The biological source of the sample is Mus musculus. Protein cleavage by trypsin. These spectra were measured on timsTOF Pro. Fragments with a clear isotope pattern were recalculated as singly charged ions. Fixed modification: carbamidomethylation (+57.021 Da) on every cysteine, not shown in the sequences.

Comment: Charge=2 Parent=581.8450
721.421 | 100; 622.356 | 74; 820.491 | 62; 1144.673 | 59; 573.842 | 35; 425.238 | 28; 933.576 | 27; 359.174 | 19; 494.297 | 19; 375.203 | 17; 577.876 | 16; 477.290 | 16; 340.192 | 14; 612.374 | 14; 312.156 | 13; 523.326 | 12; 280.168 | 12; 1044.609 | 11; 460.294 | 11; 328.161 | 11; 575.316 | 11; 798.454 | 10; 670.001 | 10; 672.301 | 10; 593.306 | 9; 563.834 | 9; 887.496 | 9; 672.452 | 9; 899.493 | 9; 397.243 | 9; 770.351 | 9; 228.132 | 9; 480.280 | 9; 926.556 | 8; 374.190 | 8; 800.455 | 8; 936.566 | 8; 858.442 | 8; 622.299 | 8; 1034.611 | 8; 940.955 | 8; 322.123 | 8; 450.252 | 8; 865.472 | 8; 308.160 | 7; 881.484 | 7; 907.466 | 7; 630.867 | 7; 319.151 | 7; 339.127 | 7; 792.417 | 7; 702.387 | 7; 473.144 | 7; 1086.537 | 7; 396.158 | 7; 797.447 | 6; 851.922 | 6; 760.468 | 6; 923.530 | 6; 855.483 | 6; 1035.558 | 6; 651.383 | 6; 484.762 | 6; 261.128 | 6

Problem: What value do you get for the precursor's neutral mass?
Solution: (m/z − 1.00728) × 2 = 1161.675 Da.

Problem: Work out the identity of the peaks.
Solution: 375.203 int. VQF, 425.238 b4-17, 494.297 y4, 523.326 b5-18, 622.356 y5, 651.383 b6-18, 721.421 y6, 798.454 b7-18, 820.491 y7, 899.493 b8-18, 933.576 y8

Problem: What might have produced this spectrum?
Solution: QTLVVQFTVK (high)

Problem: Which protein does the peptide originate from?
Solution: Calreticulin (Calr, P14211), residues 89 to 98.

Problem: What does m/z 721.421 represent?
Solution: The signal at m/z 721.421 corresponds to y6, namely the last 6 residues (VQFTVK), charge 1+.

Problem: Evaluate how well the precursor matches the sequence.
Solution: The m/z calculates to 581.8452, so the error is -0.3 ppm.